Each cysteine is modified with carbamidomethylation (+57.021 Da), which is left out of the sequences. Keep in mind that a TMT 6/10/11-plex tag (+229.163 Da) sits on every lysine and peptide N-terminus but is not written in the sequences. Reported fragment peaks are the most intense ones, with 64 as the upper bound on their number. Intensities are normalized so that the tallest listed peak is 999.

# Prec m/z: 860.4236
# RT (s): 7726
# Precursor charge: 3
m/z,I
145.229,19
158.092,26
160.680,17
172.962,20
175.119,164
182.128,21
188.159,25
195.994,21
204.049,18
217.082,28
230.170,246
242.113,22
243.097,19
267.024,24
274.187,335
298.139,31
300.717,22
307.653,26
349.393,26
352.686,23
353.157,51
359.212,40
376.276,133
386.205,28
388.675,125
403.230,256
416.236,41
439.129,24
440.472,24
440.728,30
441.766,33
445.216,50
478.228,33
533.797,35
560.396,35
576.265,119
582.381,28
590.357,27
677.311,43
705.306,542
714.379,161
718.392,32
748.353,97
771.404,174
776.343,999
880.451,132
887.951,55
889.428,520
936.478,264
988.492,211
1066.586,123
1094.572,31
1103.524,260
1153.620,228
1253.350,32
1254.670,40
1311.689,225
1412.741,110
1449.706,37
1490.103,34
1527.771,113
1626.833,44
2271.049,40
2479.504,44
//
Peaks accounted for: 175.119 y1, 274.187 y2, 403.230 y3, 714.379 y6, 771.404 y7, 386.205 y7++, 359.212 b1, 416.236 b2, 576.265 b3, 705.306 b4, 776.343 b5, 889.428 b6, 988.492 b7, 1103.524 b8, 158.092 y1-NH3, 1066.586 y10-CH4SO, 1153.620 y11-CH4SO, 1254.670 y12-CH4SO, 1311.689 y13-CH4SO, 1412.741 y14-CH4SO, 1527.771 y15-CH4SO, 1626.833 y16-CH4SO, 677.311 a4, 748.353 a5, 217.082 internal DT, 230.170 cleaved tag
Call: EGCEAIVDTGTSLM[Oxidation]VGPVDEVR (0.99)
Molecular formula: C104[13C]4H180N27[15N]O40S2 | Calculated mass: 2578.2458 Da | Precursor error: +1.2 ppm | Backbone bonds with an ion: 13 of 21 | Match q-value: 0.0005 | From protein: Cathepsin D (CTSD, P07339) | Location: 288-309 | Protein's organism: Homo sapiens | Precursor neutral mass: 2578.249 Da | Order taken from the database: T9-V15, P17-D19

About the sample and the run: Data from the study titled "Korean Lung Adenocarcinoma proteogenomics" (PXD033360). Source organism: Homo sapiens. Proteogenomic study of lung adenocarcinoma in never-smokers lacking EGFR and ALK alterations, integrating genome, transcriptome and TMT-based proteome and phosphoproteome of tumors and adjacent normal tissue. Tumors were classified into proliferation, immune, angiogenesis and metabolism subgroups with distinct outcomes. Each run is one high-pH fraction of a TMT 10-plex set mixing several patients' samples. Conditions of this sample: material: lung tissue; clinical group: never-smoker lung adenocarcinoma without EGFR or ALK alteration; extract: tryptic peptides, high-pH reversed-phase fraction, global proteome; fraction: 12. Protein digestion was performed with trypsin. The mass spectrometer used was Q Exactive, with HCD as the fragmentation method.